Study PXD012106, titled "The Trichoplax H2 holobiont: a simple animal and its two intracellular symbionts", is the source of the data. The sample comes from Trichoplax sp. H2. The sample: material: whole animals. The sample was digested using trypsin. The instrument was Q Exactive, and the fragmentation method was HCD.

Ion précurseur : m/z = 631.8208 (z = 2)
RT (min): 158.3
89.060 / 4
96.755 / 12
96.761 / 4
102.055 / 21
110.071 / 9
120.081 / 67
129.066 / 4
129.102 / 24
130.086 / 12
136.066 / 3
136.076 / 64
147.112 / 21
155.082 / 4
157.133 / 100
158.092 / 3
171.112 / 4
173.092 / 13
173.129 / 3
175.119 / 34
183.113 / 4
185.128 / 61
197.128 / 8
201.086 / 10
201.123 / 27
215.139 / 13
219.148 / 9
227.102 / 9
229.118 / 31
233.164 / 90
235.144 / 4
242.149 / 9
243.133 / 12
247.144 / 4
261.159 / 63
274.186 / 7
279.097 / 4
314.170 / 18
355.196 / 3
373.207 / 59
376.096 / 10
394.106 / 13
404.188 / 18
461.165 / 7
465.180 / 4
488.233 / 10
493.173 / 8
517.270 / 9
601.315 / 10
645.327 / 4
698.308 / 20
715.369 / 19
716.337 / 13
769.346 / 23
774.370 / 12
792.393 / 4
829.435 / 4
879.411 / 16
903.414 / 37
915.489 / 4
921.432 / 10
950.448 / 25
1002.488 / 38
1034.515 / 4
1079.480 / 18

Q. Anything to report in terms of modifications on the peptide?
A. No, nothing to report.

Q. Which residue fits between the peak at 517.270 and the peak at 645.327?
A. gap=128.057; residue=glutamine (Q); residue mass=128.059

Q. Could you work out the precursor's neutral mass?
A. Evaluating 2 × (m/z − 1.00728) gives 1261.627 Da.

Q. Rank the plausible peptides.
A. {"LFVEEQIGGDR": "99%"}

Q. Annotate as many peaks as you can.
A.
102.055 → immonium E
120.081 → immonium F
158.092 → y1-NH3
175.119 → y1
233.164 → a2
261.159 → b2
404.188 → y4
517.270 → y5
645.327 → y6
774.370 → y7
903.414 → y8
1002.488 → y9
Further peaks fit a co-eluting peptide: ALEAYDLDPEK, 2+, precursor 632.31. Ions: y1 147.112, b2 185.128, b3 314.170, y3 373.207, y4 488.233, y5 601.315, y7 879.411, y8 950.448, y9 1079.480